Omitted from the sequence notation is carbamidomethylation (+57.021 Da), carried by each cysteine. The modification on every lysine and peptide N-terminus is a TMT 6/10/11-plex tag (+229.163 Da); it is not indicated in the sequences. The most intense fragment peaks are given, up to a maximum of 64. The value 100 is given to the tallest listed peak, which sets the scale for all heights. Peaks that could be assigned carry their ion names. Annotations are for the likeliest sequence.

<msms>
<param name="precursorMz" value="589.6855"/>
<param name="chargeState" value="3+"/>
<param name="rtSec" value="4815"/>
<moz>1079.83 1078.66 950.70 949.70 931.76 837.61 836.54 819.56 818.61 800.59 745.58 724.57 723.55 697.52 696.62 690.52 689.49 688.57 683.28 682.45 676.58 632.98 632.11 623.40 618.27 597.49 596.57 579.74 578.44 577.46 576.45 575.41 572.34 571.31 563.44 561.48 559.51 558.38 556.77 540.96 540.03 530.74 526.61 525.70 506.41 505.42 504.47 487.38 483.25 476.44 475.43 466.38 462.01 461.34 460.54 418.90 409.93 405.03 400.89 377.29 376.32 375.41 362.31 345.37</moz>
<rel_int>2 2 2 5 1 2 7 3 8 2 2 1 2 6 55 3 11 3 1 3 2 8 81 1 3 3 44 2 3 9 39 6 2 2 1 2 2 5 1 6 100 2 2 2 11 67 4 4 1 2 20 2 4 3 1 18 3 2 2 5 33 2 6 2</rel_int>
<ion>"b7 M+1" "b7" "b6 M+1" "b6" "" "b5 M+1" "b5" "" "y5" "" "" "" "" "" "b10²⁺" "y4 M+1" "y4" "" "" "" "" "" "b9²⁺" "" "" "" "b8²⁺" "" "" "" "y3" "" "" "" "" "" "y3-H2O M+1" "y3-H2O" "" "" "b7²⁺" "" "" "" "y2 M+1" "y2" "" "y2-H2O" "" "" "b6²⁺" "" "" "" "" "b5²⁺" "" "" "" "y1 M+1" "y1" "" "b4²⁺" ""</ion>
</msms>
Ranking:
1. HLDQLIELAEK	99%
PTMs: only the fixed ones | Elemental formula: C74[13C]8H137N17[15N]2O23 | Precursor error: +0.2 ppm | Explained intensity: 83% | Backbone bonds with an ion: 7 of 10 | Measured neutral mass: 1766.035 Da

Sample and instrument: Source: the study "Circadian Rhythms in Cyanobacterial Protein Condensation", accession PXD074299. The sample comes from Synechococcus elongatus PCC 7942 = FACHB-805. Experimental condition: strain: PCC 7942; time: dawn; extract: soluble supernatant fraction. Protease for the digest: trypsin. The instrument in this experiment was Orbitrap Fusion Lumos; ions were fragmented by CID. Low-resolution MS/MS; allow 0.5 m/z on fragment masses.